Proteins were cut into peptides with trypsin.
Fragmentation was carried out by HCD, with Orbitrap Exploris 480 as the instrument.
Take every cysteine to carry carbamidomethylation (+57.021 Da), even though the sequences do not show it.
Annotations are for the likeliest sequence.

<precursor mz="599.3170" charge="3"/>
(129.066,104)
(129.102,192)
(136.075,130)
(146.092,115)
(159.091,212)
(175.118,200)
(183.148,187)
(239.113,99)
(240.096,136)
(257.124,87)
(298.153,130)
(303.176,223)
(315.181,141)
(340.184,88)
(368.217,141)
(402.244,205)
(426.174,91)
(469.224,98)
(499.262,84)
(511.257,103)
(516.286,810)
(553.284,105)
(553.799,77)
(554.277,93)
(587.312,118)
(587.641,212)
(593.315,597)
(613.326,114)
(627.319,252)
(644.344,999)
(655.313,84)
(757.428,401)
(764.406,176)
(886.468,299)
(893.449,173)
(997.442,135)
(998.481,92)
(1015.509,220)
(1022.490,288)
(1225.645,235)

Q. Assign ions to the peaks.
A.
y5	644.344
y4	516.286
precursor-H2O^3	593.315
y6	757.428
y7	886.468
b8-NH3	1022.490
y5-NH3	627.319
y10	1225.645
y2	303.176
y8	1015.509
imm W	159.091
y3	402.244
y1	175.118
b6-NH3	764.406
b7-NH3	893.449
internal-WK	315.181
b2-NH3	240.096
y10^2	613.326
b4-H2O	553.284
b8-H2O^2	511.257
b2-H2O	239.113
internal-PIEE	469.224
y8-NH3	998.481
b3-NH3	426.174
internal-PIE	340.184
b2	257.124
y4-NH3	499.262

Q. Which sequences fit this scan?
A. QQWKPIEELQNVQR
Estimated confidence: 99%

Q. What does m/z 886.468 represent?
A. m/z 886.468 = y7; the last 7 residues (ELQNVQR), charge 1+.

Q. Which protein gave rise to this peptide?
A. Normal mucosa of esophagus-specific gene 1 protein (NMES1, Q9C002), residues 67 to 80.

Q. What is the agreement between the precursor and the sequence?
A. Against the calculated m/z of 599.3198, the error is -4.7 ppm.

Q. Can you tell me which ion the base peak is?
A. The peak at m/z 644.344 is assigned to y5, which represents the last 5 residues (QNVQR), charge 1+.